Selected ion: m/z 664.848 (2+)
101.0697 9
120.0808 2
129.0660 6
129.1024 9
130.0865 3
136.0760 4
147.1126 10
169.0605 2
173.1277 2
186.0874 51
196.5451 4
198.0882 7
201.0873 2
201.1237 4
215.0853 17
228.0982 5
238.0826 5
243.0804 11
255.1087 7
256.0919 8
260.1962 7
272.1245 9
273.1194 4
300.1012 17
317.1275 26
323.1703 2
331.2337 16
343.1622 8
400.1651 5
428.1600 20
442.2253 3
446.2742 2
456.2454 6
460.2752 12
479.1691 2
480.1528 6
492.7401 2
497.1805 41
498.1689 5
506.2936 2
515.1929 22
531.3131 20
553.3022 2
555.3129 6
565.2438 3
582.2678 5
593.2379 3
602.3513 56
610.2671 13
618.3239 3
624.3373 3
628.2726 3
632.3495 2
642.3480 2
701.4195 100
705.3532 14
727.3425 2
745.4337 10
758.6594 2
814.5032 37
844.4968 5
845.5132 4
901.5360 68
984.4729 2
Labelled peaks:
147.1126 y1 +K
260.1962 y2 +L
331.2337 y3 +A
460.2752 y4 +E
531.3131 y5 +A
602.3513 y6 +A
701.4195 y7 +V
814.5032 y8 +I
901.5360 y9 +S
243.0804 b2 +C[Pyro-carbamidomethyl]V
300.1012 b3 +G
428.1600 b4 +Q
515.1929 b5 +S
628.2726 b6 +I
727.3425 b7 +V
129.1024 y1-H2O
130.0865 y1-NH3
506.2936 y10-H2O++
497.1805 b5-H2O
498.1689 b5-NH3
610.2671 b6-H2O
215.0853 a2
400.1651 a4
173.1277 int. SI-CO
186.0874 int. GQ
201.0873 int. AE
201.1237 int. SI
255.1087 int. GQS-H2O
272.1245 int. AAE
273.1194 int. GQS
343.1622 int. AAEA
101.0697 imm Q
Best hit: C[Pyro-carbamidomethyl]VGQSIVAAEALK
Match probability: 0.75
Close rivals: other (prob. 0.25)
Measured neutral mass: 1327.681 Da

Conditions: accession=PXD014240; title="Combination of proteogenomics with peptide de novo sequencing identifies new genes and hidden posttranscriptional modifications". The sample analysed here came from Sordaria macrospora. The sample: strain: R19027 (wild type); genotype: wild type; genome: PRJNA391581; material: mycelium; time: 7 days; medium: BMM liquid medium; method: trypsin digestion, pH 8. Protein cleavage by trypsin.